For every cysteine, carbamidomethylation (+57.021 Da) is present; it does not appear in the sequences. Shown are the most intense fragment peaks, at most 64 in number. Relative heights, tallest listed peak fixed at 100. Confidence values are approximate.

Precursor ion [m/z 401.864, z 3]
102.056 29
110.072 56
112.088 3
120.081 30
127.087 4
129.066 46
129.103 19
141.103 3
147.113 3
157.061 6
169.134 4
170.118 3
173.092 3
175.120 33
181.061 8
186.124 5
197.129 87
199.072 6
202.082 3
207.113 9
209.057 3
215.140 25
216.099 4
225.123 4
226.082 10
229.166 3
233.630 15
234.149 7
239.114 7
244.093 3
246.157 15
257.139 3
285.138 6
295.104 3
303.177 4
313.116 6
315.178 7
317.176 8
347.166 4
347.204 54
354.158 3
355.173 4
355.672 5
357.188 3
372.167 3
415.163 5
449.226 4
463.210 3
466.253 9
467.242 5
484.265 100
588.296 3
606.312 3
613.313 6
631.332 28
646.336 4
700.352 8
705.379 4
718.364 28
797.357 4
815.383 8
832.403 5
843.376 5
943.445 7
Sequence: EIENSFHTAR (99%)
Calculated mass: 1202.5680 Da
Backbone bonds with an ion: 7 of 9
From protein: ribose-phosphate diphosphokinase (HMPREF9195_00890, A0AA87NSQ1)
Order taken from the database: E1-E3
Ions assigned:
a1: 102.06
imm H: 110.07
imm R-17: 112.09
imm F: 120.08
internal TA: 173.09
y1: 175.12
internal NS: 202.08
a2: 215.14
internal EN-28: 216.10
b2-18: 225.12
internal EN-18: 226.08
y4-18(2+): 233.63
internal HT: 239.11
internal EN: 244.09
y2: 246.16
internal FH-28: 257.14
internal FH: 285.14
y3: 347.20
internal SFH-18: 354.16
internal SFH: 372.17
y4-18: 466.25
y4-17: 467.24
y4: 484.27
y5: 631.33
y6-18: 700.35
y6: 718.36
y7-17: 815.38
y7: 832.40
y8-18: 943.45

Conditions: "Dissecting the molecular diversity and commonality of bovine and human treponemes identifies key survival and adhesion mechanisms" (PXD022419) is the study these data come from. Recorded for this sample: material: cell pellet. The protease used was trypsin. Acquired on Q Exactive.